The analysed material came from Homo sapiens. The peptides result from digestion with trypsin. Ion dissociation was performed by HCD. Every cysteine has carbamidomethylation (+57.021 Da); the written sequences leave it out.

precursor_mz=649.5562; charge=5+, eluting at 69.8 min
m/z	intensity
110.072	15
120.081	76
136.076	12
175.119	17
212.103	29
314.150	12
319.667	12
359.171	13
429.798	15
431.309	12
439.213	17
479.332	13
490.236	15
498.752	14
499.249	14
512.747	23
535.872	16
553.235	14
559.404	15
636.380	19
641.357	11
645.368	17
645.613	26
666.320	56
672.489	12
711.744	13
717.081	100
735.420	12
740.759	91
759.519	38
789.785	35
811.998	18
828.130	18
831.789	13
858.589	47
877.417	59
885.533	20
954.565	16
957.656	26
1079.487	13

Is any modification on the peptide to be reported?
None to report.

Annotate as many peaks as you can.
175.119: y1 +R
431.309: y3 +KK
559.404: y4 +K
672.489: y5 +L
759.519: y6 +S
858.589: y7 +V
429.798: y7 2+
957.656: y8 +V
479.332: y8 2+
535.872: y9 2+ +L
811.998: y13 2+
885.533: y14 2+ +F
636.380: y15 3+ +H
717.081: y18 3+ +GGQ
740.759: y19 3+ +A
789.785: y20 3+ +F
553.235: b5
666.320: b6 +L
877.417: b8 +PN
439.213: b8 2+
512.747: b9 2+ +F
212.103: PN internal
359.171: PNF internal
110.072: imm. H
120.081: imm. F
136.076: imm. Y

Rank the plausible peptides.
AQEHSLPNFAGGQHFFEYLLVVSLKKKR [99%]